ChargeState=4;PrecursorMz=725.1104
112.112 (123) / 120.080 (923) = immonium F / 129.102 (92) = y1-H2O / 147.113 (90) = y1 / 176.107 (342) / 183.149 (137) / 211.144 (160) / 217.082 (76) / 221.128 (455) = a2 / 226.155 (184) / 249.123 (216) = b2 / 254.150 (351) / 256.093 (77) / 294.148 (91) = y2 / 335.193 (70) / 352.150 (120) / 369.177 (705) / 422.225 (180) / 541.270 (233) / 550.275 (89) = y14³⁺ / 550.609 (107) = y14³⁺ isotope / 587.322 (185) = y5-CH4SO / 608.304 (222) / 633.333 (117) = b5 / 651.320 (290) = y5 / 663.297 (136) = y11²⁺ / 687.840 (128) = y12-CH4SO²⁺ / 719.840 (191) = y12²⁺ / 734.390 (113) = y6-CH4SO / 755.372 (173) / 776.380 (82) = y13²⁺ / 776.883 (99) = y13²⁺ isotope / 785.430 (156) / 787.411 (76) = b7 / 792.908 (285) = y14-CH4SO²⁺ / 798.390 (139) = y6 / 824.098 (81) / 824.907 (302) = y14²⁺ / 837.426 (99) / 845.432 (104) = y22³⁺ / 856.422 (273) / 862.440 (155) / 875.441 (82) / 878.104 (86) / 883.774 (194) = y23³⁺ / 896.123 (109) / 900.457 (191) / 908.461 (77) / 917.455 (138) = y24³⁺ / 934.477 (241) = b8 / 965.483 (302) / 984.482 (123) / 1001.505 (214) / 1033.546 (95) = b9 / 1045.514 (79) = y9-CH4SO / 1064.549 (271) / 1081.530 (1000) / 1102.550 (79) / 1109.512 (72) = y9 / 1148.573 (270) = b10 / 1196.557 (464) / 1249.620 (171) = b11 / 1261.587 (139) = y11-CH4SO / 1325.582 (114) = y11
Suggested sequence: FTDIRPGFVDTPLLSESSHFPM[+15.9949]LM[+15.9949]K 0.99
Modified residues: oxidation on M22 and oxidation on M24; Elemental formula: C131H201N31O39S2; Calculated mass: 2896.4139 Da; Precursor error: -0.5 ppm; Measured neutral mass: 2896.412 Da; Residues the ladder does not order: I4-R5, P6-G7, S15-E16, S17-H19, P21-L23

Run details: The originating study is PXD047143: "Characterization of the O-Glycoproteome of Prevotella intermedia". In terms of species, the sample is from Prevotella intermedia ATCC 25611 = DSM 20706. Sample details: strain: ATCC 25611. The proteins underwent trypsin digestion. Instrument used: Orbitrap Fusion Lumos.